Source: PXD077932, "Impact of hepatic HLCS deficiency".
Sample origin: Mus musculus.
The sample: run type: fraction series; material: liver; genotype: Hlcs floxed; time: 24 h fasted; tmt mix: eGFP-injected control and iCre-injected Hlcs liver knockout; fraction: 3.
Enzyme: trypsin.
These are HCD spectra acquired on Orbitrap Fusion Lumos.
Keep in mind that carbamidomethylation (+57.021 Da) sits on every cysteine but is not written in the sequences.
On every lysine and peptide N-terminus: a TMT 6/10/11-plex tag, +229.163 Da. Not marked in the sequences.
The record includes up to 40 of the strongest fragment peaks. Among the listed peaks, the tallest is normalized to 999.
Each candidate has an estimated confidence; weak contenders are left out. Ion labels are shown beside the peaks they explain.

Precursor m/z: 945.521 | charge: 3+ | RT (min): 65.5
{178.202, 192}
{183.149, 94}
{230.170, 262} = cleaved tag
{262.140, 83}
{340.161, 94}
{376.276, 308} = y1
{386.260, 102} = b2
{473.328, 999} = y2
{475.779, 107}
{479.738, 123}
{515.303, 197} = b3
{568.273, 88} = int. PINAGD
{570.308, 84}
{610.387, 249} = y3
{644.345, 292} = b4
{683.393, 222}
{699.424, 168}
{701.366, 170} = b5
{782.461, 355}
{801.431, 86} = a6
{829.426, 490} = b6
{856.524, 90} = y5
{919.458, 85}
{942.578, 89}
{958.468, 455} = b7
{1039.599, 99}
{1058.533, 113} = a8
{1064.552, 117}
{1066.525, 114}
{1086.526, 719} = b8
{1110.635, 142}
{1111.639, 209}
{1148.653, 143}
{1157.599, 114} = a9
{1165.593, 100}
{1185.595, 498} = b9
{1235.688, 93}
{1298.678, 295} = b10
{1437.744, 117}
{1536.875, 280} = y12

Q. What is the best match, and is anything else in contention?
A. GVEEGQEQVIPINAGDLFVHPK
Estimated confidence: confident, 99%

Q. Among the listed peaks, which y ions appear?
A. y1, y2, y3, y5 and y12.

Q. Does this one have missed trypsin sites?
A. No site was missed.